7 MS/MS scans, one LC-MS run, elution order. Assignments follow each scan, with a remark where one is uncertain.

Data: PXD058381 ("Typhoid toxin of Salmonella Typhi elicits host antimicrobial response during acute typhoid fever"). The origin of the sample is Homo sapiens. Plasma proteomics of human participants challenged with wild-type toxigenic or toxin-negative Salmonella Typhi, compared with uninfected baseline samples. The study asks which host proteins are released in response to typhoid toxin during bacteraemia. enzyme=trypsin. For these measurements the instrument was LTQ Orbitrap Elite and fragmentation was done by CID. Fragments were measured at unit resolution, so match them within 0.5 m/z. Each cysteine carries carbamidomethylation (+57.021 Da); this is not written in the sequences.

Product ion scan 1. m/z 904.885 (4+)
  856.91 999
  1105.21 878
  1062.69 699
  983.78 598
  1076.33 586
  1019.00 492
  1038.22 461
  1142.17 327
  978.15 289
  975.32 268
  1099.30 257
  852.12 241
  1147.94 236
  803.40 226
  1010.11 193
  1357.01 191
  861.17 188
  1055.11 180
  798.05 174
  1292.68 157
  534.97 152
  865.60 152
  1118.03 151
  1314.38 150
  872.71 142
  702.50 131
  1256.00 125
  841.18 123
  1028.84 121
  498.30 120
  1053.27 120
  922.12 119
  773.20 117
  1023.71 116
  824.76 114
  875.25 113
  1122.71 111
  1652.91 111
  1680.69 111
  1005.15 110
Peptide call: SSQSNYGQHGSGSSQSSGYGQHGSSSGQTTGFGQ[Deamidated]HR as its M+1 isotope (high)
Matched peaks: 498.30 = y4; 702.50 = y6; 803.40 = y7; 865.60 = y17++; 975.32 = y19++; 1019.00 = y20++; 1062.69 = y21++; 1314.38 = y27++; 922.12 = y28+++; 983.78 = y30+++; 1038.22 = y31+++; 1076.33 = y32+++; 1292.68 = b27++; 1357.01 = b28++; 1652.91 = b34++; 1010.11 = y20-H2O++; 1105.21 = b22++ or y33+++; 1147.94 = y34+++ or b35+++

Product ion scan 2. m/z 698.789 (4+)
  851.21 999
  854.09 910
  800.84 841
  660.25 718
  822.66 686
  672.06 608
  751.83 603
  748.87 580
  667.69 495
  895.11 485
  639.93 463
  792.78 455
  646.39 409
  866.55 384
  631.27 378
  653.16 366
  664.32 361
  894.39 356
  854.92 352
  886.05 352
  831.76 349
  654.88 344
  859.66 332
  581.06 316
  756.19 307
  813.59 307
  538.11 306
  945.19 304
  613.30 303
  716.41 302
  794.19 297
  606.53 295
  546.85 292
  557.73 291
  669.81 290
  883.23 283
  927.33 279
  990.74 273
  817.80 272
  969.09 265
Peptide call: GHYESGSGQ[Deamidated]TSGFGQ[Deamidated]HESGSGQSSGYSK (low); GHYESGSGQ[Deamidated]TSGFGQHESGSGQ[Deamidated]SSGYSK (very low)
These differ only in where the modification sits.
Matched peaks for the leading candidate: 756.19 = y7; 748.87 = y15++; 822.66 = y16++; 851.21 = y17++; 894.39 = y18++; 945.19 = y19++; 631.27 = b6; 546.85 = b11++; 990.74 = b20++

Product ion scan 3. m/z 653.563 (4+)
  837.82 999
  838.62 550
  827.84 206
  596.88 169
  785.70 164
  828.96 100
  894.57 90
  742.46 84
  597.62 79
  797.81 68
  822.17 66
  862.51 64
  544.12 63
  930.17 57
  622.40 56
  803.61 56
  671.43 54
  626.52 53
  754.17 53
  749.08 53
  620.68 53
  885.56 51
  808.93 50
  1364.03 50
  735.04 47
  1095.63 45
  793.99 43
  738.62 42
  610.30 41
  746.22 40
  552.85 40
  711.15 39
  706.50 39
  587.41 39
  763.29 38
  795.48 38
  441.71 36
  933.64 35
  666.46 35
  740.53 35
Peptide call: QKGTNVCAVANGGCQQ[Deamidated]LCLYRGR (very low); QKGTNVCAVANGGCQ[Deamidated]QLCLYRGR (very low); QKGTNVCAVAN[Deamidated]GGCQQLCLYRGR (very low)
These differ only in where the modification sits.
Matched peaks for the leading candidate: 706.50 = y11++; 735.04 = y12++; 827.84 = y14++; 785.70 = y21+++; 837.82 = b16++; 894.57 = b17++; 610.30 = b6-H2O

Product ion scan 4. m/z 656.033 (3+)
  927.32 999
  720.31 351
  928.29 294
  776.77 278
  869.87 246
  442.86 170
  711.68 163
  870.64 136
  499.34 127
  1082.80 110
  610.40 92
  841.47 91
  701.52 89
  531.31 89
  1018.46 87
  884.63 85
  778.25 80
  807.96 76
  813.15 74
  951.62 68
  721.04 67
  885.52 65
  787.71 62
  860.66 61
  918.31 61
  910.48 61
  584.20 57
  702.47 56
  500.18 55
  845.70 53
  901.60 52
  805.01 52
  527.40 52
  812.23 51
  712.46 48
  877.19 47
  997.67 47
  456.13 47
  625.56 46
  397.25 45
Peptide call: LNGEIQ[Deamidated]ALELPQKAEALK (moderate); LN[Deamidated]GEIQALELPQKAEALK (very low)
These differ only in where the modification sits.
Matched peaks for the leading candidate: 531.31 = y5; 787.71 = y7; 884.63 = y8; 442.86 = y8++; 997.67 = y9; 720.31 = y13++; 841.47 = y15++; 869.87 = y16++; 927.32 = y17++; 527.40 = b5; 1082.80 = b10; 711.68 = y13-H2O++; 397.25 = b4-NH3; 951.62 = b9-H2O; 499.34 = y9++ or a5

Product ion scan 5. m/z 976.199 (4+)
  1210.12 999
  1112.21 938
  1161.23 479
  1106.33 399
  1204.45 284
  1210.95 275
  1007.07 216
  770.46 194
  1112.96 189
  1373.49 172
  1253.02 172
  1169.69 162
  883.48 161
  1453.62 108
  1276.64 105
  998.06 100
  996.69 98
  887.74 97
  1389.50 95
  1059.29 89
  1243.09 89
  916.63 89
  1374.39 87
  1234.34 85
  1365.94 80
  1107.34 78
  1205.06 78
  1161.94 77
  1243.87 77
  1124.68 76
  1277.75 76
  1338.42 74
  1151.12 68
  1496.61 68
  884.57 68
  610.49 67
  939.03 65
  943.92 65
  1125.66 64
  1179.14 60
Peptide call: LCFFPFVENGHSESSGQ[Deamidated]THLEGDTVQIICNTGYR as its M+1 isotope (low); LCFFPFVENGHSESSGQTHLEGDTVQ[Deamidated]IICNTGYR as its M+1 isotope (very low)
Matched peaks for the leading candidate: 610.49 = y5; 770.46 = y6; 883.48 = y7; 996.69 = y8; 1124.68 = y9; 1496.61 = y13; 916.63 = y25+++; 1112.21 = y30+++; 1161.23 = y31+++; 1210.12 = y32+++; 1389.50 = b25++; 1453.62 = b26++; 1007.07 = b27+++; 1243.09 = b33+++; 884.57 = y7 isotope

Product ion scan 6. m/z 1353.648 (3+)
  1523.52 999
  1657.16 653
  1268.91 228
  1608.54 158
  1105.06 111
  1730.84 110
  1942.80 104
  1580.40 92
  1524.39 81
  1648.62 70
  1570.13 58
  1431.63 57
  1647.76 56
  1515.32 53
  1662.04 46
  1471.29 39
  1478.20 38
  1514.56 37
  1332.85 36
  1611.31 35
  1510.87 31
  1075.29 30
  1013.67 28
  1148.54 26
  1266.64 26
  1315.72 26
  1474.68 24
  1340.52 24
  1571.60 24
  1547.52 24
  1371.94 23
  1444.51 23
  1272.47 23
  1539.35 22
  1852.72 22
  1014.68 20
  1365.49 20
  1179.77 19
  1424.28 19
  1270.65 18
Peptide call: LLQDEFPGIPSPLDAAVECHRGECQAEGVLFFQGDR as its M+1 isotope (low); LLQDEFPGIPSPLDAAVECHRGECQAEGVLFFQ[Deamidated]GDR (very low); LLQDEFPGIPSPLDAAVECHRGECQ[Deamidated]AEGVLFFQGDR (very low)
Matched peaks for the leading candidate: 1268.91 = y22++; 1474.68 = y26++; 1523.52 = y27++; 1608.54 = y29++; 1657.16 = y30++; 1105.06 = y30+++; 1315.72 = y35+++; 1013.67 = b9; 1510.87 = b27++; 1539.35 = b28++; 1942.80 = b35++; 1014.68 = b9 isotope

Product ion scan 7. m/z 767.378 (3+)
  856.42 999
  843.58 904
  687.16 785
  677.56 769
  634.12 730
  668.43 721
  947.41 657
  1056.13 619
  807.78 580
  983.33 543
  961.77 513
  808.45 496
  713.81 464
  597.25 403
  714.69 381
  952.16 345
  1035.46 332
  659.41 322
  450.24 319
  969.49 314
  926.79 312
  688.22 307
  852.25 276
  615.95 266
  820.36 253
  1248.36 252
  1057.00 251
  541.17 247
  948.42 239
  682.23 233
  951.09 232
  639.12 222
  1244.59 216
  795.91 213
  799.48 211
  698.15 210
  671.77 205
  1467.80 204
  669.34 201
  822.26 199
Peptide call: N[Deamidated]N[Deamidated]NDNIFLSPLSISTAFAMTK (very low); N[Deamidated]NNDN[Deamidated]IFLSPLSISTAFAMTK (very low); N[Deamidated]NN[Deamidated]DNIFLSPLSISTAFAMTK (very low); NN[Deamidated]NDN[Deamidated]IFLSPLSISTAFAMTK (very low)
These differ only in where the modification sits.
Matched peaks for the leading candidate: 450.24 = y4; 597.25 = y5; 668.43 = y6; 856.42 = y8; 969.49 = y9; 634.12 = y12++; 677.56 = y13++; 1035.46 = y19++; 687.16 = b6; 947.41 = b8; 1244.59 = b11; 852.25 = b16++; 961.77 = b18++; 713.81 = b13-H2O++; 843.58 = b16-H2O++; 807.78 = y15++ or b15-H2O++; 669.34 = y6 isotope; 688.22 = b6 isotope; 948.42 = b8 isotope